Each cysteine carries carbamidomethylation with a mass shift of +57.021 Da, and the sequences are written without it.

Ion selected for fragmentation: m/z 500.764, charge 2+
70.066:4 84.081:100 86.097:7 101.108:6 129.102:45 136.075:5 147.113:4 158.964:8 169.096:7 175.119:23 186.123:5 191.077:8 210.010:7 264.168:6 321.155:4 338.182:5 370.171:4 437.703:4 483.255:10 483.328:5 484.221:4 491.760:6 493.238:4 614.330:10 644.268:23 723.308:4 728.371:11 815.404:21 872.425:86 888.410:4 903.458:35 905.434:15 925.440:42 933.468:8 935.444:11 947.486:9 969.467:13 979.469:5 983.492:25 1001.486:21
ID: KGSNIYYR (confidence 0.99)
Formula: C45H69N13O13
Theoretical neutral mass: 999.5138 Da
Share of listed intensity explained: 50%
Cleavages seen: 6 of 7
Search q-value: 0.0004
Source protein: Uncharacterized protein (NVIE_017570, A0A060HLC3)
Residues: 424-431
Species: Nitrososphaera viennensis
Order taken from the database: I5-Y6
Identified fragments:
70.066 4 ?
84.081 100 immonium K-17
86.097 7 immonium L/I
101.108 6 a1
129.102 45 ?
136.075 5 immonium Y
147.113 4 ?
158.964 8 ?
169.096 7 b2-17
175.119 23 y1
186.123 5 b2
191.077 8 ?
210.010 7 ?
264.168 6 ?
321.155 4 y2-17
338.182 5 y2
370.171 4 b4-17
437.703 4 ?
483.255 10 b5-17
483.328 5 ?
484.221 4 y3-17
491.760 6 parent-18^2
493.238 4 ?
614.330 10 y4
644.268 23 ?
723.308 4 ?
728.371 11 y5
815.404 21 y6
872.425 86 y7
888.410 4 ?
903.458 35 ?
905.434 15 ?
925.440 42 ?
933.468 8 ?
935.444 11 ?
947.486 9 ?
969.467 13 ?
979.469 5 ?
983.492 25 ?
1001.486 21 ?

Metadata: Biological source: Nitrososphaera viennensis EN76. Experimental condition: strain: EN76; material: membrane fraction; medium: freshwater medium with ammonium chloride and pyruvate; setting: continuous bioreactor culture; extract: n-dodecyl-beta-D-maltoside solubilised membrane proteins, gel bands. Proteolysis: trypsin. Data were collected on Q Exactive HF. Charge deconvolution was applied to those fragments whose charge was readable.